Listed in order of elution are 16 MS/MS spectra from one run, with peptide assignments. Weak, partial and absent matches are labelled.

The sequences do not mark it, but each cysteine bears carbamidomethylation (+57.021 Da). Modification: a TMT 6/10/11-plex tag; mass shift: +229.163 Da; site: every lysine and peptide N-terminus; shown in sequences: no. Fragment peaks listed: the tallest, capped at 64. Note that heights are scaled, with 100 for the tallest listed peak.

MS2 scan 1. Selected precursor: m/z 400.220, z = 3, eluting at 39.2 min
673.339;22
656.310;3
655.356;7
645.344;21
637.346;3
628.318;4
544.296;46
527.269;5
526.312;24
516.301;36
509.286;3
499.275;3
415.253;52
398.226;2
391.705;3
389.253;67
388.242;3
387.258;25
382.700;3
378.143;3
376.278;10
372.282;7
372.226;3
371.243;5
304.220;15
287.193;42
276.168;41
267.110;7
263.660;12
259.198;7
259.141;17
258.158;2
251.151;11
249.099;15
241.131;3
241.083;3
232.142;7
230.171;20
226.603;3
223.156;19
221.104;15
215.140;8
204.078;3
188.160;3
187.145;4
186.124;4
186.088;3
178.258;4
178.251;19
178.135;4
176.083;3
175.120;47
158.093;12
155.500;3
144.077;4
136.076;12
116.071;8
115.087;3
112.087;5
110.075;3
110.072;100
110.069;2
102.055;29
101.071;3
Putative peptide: GQEEHITR
Estimated probability: 99%
Intensity explained: 83%; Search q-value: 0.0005; Cleavage: one end was not made by the enzyme; Residues whose order the peaks leave open: none
Interpreted peaks: imm Q 101.071 | imm E 102.055 | imm H 110.072 | imm R-17 112.087 | y1-17 158.093 | y1 175.120 | y3-18^2+ 186.124 | IT-28 internal 187.145 | IT internal 215.140 | HI-28 internal 223.156 | tag ion 230.171 | EH-18 internal 249.099 | HI internal 251.151 | y2-18 258.158 | y2-17 259.141 | a1 259.198 | y4^2+ 263.660 | EH internal 267.110 | y2 276.168 | b1 287.193 | y3-18 371.243 | y3-17 372.226 | a2 387.258 | y3 389.253 | b2-17 398.226 | b2 415.253 | y4-17 509.286 | a3 516.301 | y4 526.312 | b3-17 527.269 | b3 544.296 | y5-18 637.346 | a4 645.344 | y5 655.356 | b4-17 656.310 | b4 673.339

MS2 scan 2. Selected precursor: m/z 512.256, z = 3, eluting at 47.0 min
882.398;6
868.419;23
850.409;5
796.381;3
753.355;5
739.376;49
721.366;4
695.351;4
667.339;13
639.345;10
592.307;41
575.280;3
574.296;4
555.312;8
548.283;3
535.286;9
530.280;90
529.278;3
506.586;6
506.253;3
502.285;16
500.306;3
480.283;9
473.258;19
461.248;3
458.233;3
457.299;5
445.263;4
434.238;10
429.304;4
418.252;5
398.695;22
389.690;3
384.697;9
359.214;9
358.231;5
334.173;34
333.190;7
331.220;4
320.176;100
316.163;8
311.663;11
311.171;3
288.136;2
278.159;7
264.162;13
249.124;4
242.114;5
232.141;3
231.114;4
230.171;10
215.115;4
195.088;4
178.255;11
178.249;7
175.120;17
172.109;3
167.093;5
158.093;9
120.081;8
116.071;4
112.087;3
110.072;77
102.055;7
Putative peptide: QN[Deamidated]GHEFGTTTGR
Estimated probability: 75%
Other contenders: Q[Deamidated]NGHEFGTTTGR, 25%
Same sequence; the site is what is uncertain.
Interpreted peaks (top candidate): imm E 102.055 | imm H 110.072 | imm R-17 112.087 | imm F 120.081 | y1-17 158.093 | GH-28 internal 167.093 | y1 175.120 | GH internal 195.088 | y2-17 215.115 | tag ion 230.171 | y2 232.141 | y3-17 316.163 | y3 333.190 | b4^2+ 334.173 | b1 358.231 | b5-18^2+ 389.690 | b5^2+ 398.695 | y4 434.238 | a2 445.263 | b2 473.258 | a3 502.285 | p-18^3+ 506.253 | b3 530.280 | y5 535.286 | y6-18 574.296 | y6-17 575.280 | y6 592.307 | a4 639.345 | b4 667.339 | y7-18 721.366 | y7 739.376 | b5 796.381 | y8-18 850.409 | y8 868.419

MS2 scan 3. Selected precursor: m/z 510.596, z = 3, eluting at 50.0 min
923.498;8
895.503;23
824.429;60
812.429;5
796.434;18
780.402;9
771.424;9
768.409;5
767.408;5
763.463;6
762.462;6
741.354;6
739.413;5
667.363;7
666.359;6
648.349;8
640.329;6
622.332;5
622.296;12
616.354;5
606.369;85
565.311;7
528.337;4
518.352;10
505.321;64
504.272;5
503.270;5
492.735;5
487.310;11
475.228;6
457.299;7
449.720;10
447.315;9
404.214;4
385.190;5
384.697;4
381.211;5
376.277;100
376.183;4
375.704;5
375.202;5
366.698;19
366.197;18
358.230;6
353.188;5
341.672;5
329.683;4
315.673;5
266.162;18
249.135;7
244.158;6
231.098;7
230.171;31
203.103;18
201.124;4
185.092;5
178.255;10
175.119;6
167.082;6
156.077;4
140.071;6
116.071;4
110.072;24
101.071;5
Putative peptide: QVAQDHFENGR
Estimated probability: 85%
Other contenders: anything else, 15%
Intensity explained: 14%; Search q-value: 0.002; Cleavage: one end was not made by the enzyme; Residues whose order the peaks leave open: Q4-D5, E8-G10
Interpreted peaks: imm Q 101.071 | imm H 110.072 | y1 175.119 | tag ion 230.171 | b1 358.230 | b2 457.299 | y4 475.228 | b3 528.337 | y5 622.296 | b5 771.424

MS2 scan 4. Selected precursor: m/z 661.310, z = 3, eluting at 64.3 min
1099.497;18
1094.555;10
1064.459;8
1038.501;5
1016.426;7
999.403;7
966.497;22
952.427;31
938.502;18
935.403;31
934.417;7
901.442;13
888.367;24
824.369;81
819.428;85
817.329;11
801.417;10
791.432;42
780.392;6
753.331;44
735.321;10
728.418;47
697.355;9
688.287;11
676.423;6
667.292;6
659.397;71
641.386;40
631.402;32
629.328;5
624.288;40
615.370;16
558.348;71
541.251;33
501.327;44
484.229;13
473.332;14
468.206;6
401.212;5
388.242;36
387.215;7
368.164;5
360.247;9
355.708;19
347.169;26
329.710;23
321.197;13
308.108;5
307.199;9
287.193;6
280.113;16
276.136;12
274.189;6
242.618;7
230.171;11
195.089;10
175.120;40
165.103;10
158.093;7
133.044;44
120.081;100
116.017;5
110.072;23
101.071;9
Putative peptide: GTLGTCFQAEM[Oxidation]GHGDR
Estimated probability: 99%
Intensity explained: 80%; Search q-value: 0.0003; Cleavage: one end was not made by the enzyme; Residues whose order the peaks leave open: G14-D15
Interpreted peaks: imm Q 101.071 | imm H 110.072 | imm F 120.081 | imm C(cam) 133.044 | y1-17 158.093 | y1 175.120 | GH internal 195.089 | tag ion 230.171 | y4^2+ 242.618 | FQ internal 276.136 | CF-28 internal 280.113 | b1 287.193 | CF internal 308.108 | y3 347.169 | a2 360.247 | b2 388.242 | a3 473.332 | y4 484.229 | b3 501.327 | y5 541.251 | b4 558.348 | y6-64 624.288 | a5 631.402 | b5-18 641.386 | b5 659.397 | y6 688.287 | y7-64 753.331 | a6 791.432 | b6-18 801.417 | y7 817.329 | b6 819.428 | y8-64 824.369 | y8 888.367 | a7 938.502 | y9-64 952.427 | b7 966.497 | y9-17 999.403 | y9 1016.426 | b8 1094.555 | y10-64 1099.497

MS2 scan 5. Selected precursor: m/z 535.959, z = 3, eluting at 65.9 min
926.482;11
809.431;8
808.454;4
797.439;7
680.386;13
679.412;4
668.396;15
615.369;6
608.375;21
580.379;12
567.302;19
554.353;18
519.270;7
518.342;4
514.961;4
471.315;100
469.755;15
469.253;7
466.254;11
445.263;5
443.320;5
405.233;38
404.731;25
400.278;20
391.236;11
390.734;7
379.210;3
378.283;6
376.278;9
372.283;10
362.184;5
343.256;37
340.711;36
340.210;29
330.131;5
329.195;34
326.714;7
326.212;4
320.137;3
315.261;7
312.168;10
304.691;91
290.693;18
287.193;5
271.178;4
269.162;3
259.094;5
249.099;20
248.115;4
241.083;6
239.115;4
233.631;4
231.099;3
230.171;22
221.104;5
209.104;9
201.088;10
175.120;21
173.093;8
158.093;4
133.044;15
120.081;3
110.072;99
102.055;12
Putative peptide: LPNNQ[Deamidated]ELTHPGR
Estimated probability: 95%
Intensity explained: 36%; Residues whose order the peaks leave open: P2-N3, P10-G11
Interpreted peaks: imm E 102.055 | imm H 110.072 | y1-17 158.093 | y1 175.120 | tag ion 230.171 | y4^2+ 233.631 | y3-17 312.168 | a1 315.261 | y3 329.195 | b1 343.256 | y4 466.254 | b3 554.353 | y5 567.302 | b4 668.396 | y6 680.386 | b5 797.439 | y7 809.431 | b6 926.482

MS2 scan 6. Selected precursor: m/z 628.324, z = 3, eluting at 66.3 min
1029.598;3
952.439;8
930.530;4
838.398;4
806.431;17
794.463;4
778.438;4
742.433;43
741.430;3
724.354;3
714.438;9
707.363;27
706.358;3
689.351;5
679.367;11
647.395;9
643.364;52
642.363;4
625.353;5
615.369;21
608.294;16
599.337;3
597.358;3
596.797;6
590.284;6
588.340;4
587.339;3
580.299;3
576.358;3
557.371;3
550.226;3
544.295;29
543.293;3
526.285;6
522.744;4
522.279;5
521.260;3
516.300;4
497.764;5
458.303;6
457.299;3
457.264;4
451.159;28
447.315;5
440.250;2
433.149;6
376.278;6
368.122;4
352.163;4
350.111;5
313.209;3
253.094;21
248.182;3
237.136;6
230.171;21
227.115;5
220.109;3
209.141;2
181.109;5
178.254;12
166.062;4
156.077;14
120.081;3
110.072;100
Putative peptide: YEW[Oxidation]NNHFAEAK
Estimated probability: 75%
Other contenders: anything else, 25%
Interpreted peaks: imm H 110.072 | imm F 120.081 | tag ion 230.171 | y1 376.278 | y2 447.315 | y6-18^2+ 457.264 | b2 522.279 | y3 576.358 | y4 647.395 | b3 724.354 | y5 794.463 | b4 838.398 | b5 952.439

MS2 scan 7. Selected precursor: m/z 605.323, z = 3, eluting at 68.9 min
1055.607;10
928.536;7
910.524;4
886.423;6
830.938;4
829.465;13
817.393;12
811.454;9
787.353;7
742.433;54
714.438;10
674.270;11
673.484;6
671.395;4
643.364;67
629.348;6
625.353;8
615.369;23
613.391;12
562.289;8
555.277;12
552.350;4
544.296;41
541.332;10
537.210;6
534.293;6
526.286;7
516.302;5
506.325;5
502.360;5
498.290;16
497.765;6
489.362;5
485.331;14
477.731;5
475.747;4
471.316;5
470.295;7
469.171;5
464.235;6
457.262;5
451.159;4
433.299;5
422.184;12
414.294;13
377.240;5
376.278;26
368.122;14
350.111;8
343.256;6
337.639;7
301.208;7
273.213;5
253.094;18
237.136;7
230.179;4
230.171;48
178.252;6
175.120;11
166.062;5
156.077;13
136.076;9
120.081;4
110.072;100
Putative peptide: IAAQQ[Deamidated]SVVIHDSCR
Estimated probability: 98%
Intensity explained: 44%; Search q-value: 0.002; Residues whose order the peaks leave open: S12-C13
Interpreted peaks: imm H 110.072 | y1 175.120 | tag ion 230.171 | y5^2+ 337.639 | b1 343.256 | b2 414.294 | y3 422.184 | b3 485.331 | y4 537.210 | b4 613.391 | y5 674.270 | a5 714.438 | b5 742.433 | y6 787.353 | b6-18 811.454 | b6 829.465 | y7 886.423 | b7-18 910.524 | b7 928.536

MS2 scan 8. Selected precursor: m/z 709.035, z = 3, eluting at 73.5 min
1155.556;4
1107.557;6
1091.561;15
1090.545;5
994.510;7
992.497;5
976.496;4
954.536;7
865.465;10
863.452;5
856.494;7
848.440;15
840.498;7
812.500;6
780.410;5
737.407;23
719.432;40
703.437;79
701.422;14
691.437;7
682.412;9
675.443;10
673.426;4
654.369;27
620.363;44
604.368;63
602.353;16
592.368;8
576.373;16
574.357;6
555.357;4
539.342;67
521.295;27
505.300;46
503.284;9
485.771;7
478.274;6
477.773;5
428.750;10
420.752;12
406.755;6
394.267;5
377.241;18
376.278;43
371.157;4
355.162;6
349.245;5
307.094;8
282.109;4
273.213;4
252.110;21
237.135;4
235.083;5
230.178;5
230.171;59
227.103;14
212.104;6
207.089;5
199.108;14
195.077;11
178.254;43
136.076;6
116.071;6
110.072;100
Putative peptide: FQVVHNP[Oxidation]EQM[Oxidation]DYK
Estimated probability: 35%
Other contenders: FQVVH[Oxidation]NPEQM[Oxidation]DYK, 35%; anything else, 30%
Same sequence; the site is what is uncertain.
Interpreted peaks (top candidate): imm H 110.072 | imm Y 136.076 | tag ion 230.171 | VH internal 237.135 | HN internal 252.110 | a1 349.245 | P[Oxidation]EQ internal 371.157 | y1 376.278 | b1 377.241 | b5^2+ 420.752 | b6^2+ 477.773 | b2 505.300 | y2 539.342 | a3 576.373 | b3 604.368 | y3 654.369 | a4 675.443 | b4 703.437 | y4-64 737.407 | a5 812.500 | b5 840.498 | y5-64 865.465 | b6 954.536 | y6-64 994.510 | y7-64 1107.557

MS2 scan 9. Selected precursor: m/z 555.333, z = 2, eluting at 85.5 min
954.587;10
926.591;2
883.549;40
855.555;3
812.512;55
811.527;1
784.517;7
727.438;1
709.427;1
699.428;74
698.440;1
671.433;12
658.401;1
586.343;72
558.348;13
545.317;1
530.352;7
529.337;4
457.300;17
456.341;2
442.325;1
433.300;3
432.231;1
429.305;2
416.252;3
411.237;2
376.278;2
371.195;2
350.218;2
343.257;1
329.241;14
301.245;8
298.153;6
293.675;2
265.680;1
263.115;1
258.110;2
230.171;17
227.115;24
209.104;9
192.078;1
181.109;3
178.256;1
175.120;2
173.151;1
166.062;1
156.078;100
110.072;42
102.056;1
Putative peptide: VQELLAAH
Estimated probability: 99%
Intensity explained: 92%; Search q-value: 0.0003; Cleavage: one end was not made by the enzyme; Residues whose order the peaks leave open: none
Interpreted peaks: imm E 102.056 | imm H 110.072 | y1 156.078 | y2-18 209.104 | y2 227.115 | tag ion 230.171 | QE internal 258.110 | y3 298.153 | a1 301.245 | b1 329.241 | QEL internal 371.195 | y4 411.237 | a2 429.305 | b2 457.300 | a3 558.348 | b3 586.343 | a4 671.433 | b4 699.428 | a5 784.517 | b5 812.512 | a6 855.555 | b6 883.549 | a7 926.591 | b7 954.587

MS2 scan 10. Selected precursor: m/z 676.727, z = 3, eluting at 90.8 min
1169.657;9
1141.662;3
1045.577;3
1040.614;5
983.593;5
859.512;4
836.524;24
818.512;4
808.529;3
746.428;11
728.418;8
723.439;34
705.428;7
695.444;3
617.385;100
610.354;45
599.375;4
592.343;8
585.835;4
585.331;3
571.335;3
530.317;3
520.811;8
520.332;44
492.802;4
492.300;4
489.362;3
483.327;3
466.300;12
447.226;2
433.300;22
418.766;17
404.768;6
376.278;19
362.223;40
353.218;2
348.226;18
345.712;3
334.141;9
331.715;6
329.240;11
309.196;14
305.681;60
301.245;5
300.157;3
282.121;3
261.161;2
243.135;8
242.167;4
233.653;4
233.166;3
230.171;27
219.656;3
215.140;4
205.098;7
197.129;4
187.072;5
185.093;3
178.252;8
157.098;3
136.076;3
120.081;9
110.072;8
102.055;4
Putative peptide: no reliable match

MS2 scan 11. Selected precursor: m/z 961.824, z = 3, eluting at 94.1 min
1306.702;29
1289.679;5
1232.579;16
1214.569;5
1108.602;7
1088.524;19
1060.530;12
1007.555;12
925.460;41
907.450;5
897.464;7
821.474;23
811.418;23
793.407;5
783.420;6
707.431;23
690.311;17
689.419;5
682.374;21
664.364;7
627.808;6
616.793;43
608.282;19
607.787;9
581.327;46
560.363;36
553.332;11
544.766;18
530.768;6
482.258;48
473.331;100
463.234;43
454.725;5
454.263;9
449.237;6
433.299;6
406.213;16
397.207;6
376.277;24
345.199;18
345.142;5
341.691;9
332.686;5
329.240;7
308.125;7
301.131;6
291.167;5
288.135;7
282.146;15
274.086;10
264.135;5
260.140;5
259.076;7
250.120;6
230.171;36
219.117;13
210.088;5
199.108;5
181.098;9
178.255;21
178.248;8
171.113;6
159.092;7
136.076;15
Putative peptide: DHVTENYQM[Dioxidation]VVPTTWNFSPK
Estimated probability: 90%
Intensity explained: 78%; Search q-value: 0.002; Residues whose order the peaks leave open: Q8-M9, P12-T13
Interpreted peaks: imm Y 136.076 | imm W 159.092 | PT-28 internal 171.113 | PT-18 internal 181.098 | PT internal 199.108 | tag ion 230.171 | TW-28 internal 260.140 | TW internal 288.135 | b3^2+ 291.167 | WN internal 301.131 | b4-18^2+ 332.686 | b4^2+ 341.691 | TEN internal 345.142 | b1 345.199 | y1 376.277 | b5-18^2+ 397.207 | b5^2+ 406.213 | a2 454.263 | b6-17^2+ 454.725 | b6^2+ 463.234 | y2 473.331 | b2 482.258 | b7^2+ 544.766 | a3 553.332 | y3 560.363 | b3 581.327 | b4-18 664.364 | b4 682.374 | y4-18 689.419 | b9^2+ 690.311 | y4 707.431 | a5 783.420 | b5-18 793.407 | b5 811.418 | y5 821.474 | a6 897.464 | b6-18 907.450 | b6 925.460 | y6 1007.555 | a7 1060.530 | b7 1088.524 | y7 1108.602 | y9-17 1289.679 | y9 1306.702

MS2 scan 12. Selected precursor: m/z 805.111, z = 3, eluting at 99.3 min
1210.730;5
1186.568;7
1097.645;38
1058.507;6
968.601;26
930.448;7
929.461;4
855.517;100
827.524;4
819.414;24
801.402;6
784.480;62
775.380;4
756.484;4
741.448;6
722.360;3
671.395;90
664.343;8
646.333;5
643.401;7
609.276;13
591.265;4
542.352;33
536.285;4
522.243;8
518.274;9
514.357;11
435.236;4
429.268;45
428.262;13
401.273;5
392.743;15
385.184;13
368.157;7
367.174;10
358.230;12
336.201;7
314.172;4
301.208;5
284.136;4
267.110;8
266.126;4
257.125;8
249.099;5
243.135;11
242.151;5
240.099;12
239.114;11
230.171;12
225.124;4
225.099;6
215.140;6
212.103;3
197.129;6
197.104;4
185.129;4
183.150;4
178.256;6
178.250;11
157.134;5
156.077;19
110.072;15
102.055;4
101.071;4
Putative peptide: QAIELALEIQQQPLSHTQH
Estimated probability: 99%
Intensity explained: 87%; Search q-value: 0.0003; Cleavage: one end was not made by the enzyme; Residues whose order the peaks leave open: none
Interpreted peaks: imm Q 101.071 | imm E 102.055 | imm H 110.072 | y1 156.077 | AI-28 internal 157.134 | AI internal 185.129 | SH-28 internal 197.104 | IE-28 internal 215.140 | SH internal 225.099 | IE-18 internal 225.124 | tag ion 230.171 | HT internal 239.114 | IQ internal 242.151 | IE internal 243.135 | QQ internal 257.125 | y2-18 266.126 | y2-17 267.110 | y2 284.136 | AIE internal 314.172 | b1 358.230 | y3-18 367.174 | y3-17 368.157 | y3 385.184 | a2 401.273 | b2 429.268 | PLSH internal 435.236 | a3 514.357 | y4 522.243 | PLSHT internal 536.285 | b3 542.352 | y5-18 591.265 | y5 609.276 | a4 643.401 | PLSHTQ internal 664.343 | b4 671.395 | y6 722.360 | a5 756.484 | b5 784.480 | y7-18 801.402 | y7 819.414 | a6 827.524 | b6 855.517 | y8-18 929.461 | y8-17 930.448 | b7 968.601 | y9-17 1058.507 | b8 1097.645 | y10-17 1186.568 | b9 1210.730

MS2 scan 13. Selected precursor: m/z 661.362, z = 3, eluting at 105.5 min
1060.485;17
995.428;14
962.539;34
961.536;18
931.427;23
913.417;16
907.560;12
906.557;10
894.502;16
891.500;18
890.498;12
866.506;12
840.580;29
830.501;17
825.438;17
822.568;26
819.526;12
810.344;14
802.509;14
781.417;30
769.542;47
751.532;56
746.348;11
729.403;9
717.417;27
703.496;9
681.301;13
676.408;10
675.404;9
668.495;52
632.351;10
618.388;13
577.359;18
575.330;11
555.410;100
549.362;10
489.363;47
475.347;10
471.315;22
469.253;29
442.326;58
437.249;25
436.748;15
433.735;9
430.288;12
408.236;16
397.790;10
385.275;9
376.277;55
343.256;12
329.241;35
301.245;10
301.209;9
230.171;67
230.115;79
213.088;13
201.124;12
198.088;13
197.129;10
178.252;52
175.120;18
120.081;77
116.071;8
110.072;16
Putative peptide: VIILTAFGQENM[Dioxidation]TQR
Estimated probability: 90%
Intensity explained: 41%; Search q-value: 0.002; Residues whose order the peaks leave open: G8-Q9, N11-Q14
Interpreted peaks: imm F 120.081 | y1 175.120 | tag ion 230.171 | a1 301.245 | b1 329.241 | b2 442.326 | b3 555.410 | b4 668.495 | y5 681.301 | b5-18 751.532 | b5 769.542 | y6 810.344 | b6-18 822.568 | b6 840.580 | y8 995.428

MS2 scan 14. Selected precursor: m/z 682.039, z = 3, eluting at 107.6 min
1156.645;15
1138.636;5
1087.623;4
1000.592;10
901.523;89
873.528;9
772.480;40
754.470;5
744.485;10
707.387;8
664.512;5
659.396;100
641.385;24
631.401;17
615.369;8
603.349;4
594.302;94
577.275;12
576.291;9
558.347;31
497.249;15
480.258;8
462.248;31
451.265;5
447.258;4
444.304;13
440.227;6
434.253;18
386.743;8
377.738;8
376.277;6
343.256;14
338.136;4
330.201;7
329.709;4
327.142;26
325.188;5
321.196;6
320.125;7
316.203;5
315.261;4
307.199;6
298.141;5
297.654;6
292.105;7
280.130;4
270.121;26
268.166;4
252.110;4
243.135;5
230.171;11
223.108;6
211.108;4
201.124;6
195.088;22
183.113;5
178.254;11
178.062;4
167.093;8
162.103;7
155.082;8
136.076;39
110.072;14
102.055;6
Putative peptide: LTNTIEVSSYIPGIGHN
Estimated probability: 99%
Intensity explained: 81%; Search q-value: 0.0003; Cleavage: one end was not made by the enzyme; Residues whose order the peaks leave open: S9-Y10, H16-N17
Interpreted peaks: imm E 102.055 | imm H 110.072 | imm Y 136.076 | PG internal 155.082 | GH-28 internal 167.093 | GH internal 195.088 | tag ion 230.171 | IE internal 243.135 | y2-18 252.110 | IPG internal 268.166 | y2 270.121 | y6^2+ 297.654 | a1 315.261 | SSY-18 internal 320.125 | PGIG internal 325.188 | y3 327.142 | SSY internal 338.136 | b1 343.256 | y4 440.227 | b2 444.304 | PGIGH internal 462.248 | y5 497.249 | b3 558.347 | y6-17 577.275 | y6 594.302 | a4 631.401 | b4-18 641.385 | b4 659.396 | y7 707.387 | a5 744.485 | b5-18 754.470 | b5 772.480 | a6 873.528 | b6 901.523 | b7 1000.592 | b8 1087.623 | b9-18 1156.645

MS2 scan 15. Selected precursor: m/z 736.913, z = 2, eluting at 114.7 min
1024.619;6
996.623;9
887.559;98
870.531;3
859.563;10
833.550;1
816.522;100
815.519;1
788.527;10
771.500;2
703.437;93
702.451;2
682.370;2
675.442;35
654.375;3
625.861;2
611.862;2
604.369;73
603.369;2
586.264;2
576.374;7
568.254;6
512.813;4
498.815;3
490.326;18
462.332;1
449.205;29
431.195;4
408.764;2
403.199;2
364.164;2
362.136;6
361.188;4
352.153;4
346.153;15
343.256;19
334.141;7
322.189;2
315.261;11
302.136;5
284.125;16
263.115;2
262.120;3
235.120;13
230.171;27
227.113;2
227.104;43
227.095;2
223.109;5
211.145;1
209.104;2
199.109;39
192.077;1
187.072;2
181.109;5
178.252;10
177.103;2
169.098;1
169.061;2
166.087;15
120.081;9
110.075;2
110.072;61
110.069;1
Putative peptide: IFNVLAHPEGF
Estimated probability: 99%
Intensity explained: 94%; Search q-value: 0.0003; Cleavage: one end was not made by the enzyme; Residues whose order the peaks leave open: none
Interpreted peaks: imm H 110.072 | imm F 120.081 | y1 166.087 | EG-18 internal 169.061 | AH-28 internal 181.109 | EG internal 187.072 | PE-28 internal 199.109 | AH internal 209.104 | y2 223.109 | PE internal 227.104 | tag ion 230.171 | HP internal 235.120 | FN internal 262.120 | PEG internal 284.125 | a1 315.261 | LAH internal 322.189 | y3-18 334.141 | b1 343.256 | HPE-18 internal 346.153 | y3 352.153 | FNV internal 361.188 | HPE internal 364.164 | y4-18 431.195 | y4 449.205 | a2 462.332 | b2 490.326 | b7^2+ 512.813 | y5-18 568.254 | a3 576.374 | y5 586.264 | b3 604.369 | b9^2+ 625.861 | b10^2+ 654.375 | a4 675.442 | b4 703.437 | a5 788.527 | b5 816.522 | a6 859.563 | b6-17 870.531 | b6 887.559 | a7 996.623 | b7 1024.619

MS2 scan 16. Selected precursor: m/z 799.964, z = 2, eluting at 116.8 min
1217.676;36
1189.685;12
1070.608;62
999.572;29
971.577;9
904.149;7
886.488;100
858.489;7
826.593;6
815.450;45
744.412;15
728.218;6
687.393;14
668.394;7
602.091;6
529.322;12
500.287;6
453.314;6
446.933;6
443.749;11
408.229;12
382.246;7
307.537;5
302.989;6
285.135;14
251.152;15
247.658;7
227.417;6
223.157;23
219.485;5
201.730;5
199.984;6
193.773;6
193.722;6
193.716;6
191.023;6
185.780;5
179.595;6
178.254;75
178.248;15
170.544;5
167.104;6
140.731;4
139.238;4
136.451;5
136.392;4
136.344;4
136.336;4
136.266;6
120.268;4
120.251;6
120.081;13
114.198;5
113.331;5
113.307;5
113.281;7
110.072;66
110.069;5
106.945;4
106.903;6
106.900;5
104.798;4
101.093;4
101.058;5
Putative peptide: LGEGTGAAIAFHLL
Estimated probability: 99%
Intensity explained: 58%; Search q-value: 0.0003; Cleavage: one end was not made by the enzyme; Residues whose order the peaks leave open: L1-E3, G4-T5, H12-L14
Interpreted peaks: imm H 110.072 | imm F 120.081 | HL-28 internal 223.157 | HL internal 251.152 | FH internal 285.135 | y3 382.246 | b3 529.322 | b5 687.393 | b6 744.412 | b7 815.450 | a8 858.489 | b8 886.488 | a9 971.577 | b9 999.572 | b10 1070.608 | a11 1189.685 | b11 1217.676

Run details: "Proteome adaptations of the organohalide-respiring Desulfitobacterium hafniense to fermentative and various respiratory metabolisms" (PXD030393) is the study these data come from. The sample was sourced from Desulfitobacterium hafniense DCB-2. enzyme=trypsin. Which instrument and fragmentation? Orbitrap Fusion Lumos and HCD.